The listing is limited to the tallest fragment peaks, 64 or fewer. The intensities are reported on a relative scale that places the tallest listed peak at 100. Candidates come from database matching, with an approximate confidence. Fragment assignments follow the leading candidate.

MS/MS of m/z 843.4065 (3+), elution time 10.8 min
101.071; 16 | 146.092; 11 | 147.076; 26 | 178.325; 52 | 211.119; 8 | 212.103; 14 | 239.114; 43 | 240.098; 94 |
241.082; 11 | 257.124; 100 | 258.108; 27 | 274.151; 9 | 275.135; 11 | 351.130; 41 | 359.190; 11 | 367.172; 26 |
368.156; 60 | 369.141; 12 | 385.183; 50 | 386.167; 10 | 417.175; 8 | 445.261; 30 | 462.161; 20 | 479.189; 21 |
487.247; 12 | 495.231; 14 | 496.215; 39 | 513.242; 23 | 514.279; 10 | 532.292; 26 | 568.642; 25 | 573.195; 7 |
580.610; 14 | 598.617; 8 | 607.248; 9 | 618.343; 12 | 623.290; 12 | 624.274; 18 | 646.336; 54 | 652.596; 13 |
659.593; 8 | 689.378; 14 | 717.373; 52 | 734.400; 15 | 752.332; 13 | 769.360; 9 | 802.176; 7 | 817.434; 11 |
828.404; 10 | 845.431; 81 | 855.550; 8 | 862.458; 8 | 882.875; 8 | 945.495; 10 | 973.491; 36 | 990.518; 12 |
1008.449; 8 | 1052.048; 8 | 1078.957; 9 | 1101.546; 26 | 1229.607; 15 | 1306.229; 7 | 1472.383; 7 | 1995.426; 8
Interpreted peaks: [(147.076, "y1 +Q"), (275.135, "y2 +Q"), (445.261, "b3 +(+229.16)-GSA"), (532.292, "b4 +S"), (646.336, "b5 +N"), (717.373, "b6 +A"), (845.431, "b7 +Q"), (973.491, "b8 +Q"), (1101.546, "b9 +Q"), (1229.607, "b10 +Q"), (257.124, "y2-18"), (258.108, "y2-17"), (385.183, "y3-18"), (386.167, "y3-17"), (513.242, "y4-18"), (514.279, "b4-18"), (828.404, "b7-17"), (618.343, "a5"), (689.378, "a6"), (817.434, "a7"), (945.495, "a8"), (101.071, "imm(Q)")]
Match: (+229.16)-GSASNAQQQQQQQQQQQQQQ (confidence 99%)
Modified residues: a TMT 6/10/11-plex tag on the N-terminus | Intensity explained: 46% | Bond coverage: 10 of 19 | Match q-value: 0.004 | Source protein: Glucocorticoid receptor (Nr3c1, P06537) | Protein positions: 69-88 | Species: Mus musculus | Neutral mass: 2527.198 Da

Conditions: The sample was taken from Mus musculus. Conditions of this sample: strain: C57BL/6J; material: quadriceps muscle; extract: TiO2 phosphopeptide enrichment (acetyl-lysine flow-through); sex: male; mixed groups: young, aged, aged + Corylin, pooled reference. The proteins were cleaved with trypsin. For these measurements the instrument was Orbitrap Fusion Lumos.